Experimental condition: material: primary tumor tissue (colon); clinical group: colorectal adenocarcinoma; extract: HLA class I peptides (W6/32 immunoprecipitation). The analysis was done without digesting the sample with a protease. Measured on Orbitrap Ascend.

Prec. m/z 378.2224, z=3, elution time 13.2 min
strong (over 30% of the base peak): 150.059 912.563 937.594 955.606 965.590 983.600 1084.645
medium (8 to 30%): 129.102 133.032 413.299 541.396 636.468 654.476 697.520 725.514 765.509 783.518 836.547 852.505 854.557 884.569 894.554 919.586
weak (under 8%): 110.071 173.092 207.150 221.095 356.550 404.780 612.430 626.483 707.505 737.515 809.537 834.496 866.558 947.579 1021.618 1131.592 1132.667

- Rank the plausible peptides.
  RKKKIEEAM (0.99)

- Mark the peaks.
  150.059 y1 | 221.095 y2 | 413.299 b3 | 541.396 b4 | 654.476 b5 | 783.518 b6 | 912.563 b7 | 983.600 b8 | 636.468 b5-H2O | 765.509 b6-H2O | 894.554 b7-H2O | 965.590 b8-H2O | 626.483 a5 | 884.569 a7 | 955.606 a8

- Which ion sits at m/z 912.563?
  m/z 912.563, ion b7, the first 7 residues (RKKKIEE), charge 1+.

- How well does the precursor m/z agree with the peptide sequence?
  With a calculated m/z of 378.2217, the error comes to +1.7 ppm.

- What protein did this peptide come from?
  Splicing factor 3B subunit 2 (SF3B2, Q13435), residues 767 to 775.

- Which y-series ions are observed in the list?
  y1 and y2.